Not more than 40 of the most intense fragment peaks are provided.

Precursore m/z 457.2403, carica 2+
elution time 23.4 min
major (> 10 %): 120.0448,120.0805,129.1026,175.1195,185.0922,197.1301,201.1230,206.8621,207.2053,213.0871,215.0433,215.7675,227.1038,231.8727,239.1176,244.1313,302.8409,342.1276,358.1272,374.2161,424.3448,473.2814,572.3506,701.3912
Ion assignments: 175.1195 is y1, 374.2161 is y3, 473.2814 is y4, 572.3506 is y5, 701.3912 is y6, 213.0871 is b2, 342.1276 is b3, 185.0922 is a2
Suggested sequence: DPEVVAQR (prob. 99%)
Molecular formula: C38H64N12O14 | Calculated mass: 912.4665 Da | Precursor mass error: -0.5 ppm | Matched intensity: 40% | Order not fixed by the main ion series: D1-P2, A6-Q7

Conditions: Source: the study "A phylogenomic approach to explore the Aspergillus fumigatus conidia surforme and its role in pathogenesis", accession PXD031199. Recorded for this sample: material: conidial surface peptides (trypsin shaving); medium: potato dextrose agar. Proteolysis was carried out with trypsin. Measurements were performed with Q Exactive HF as the instrument.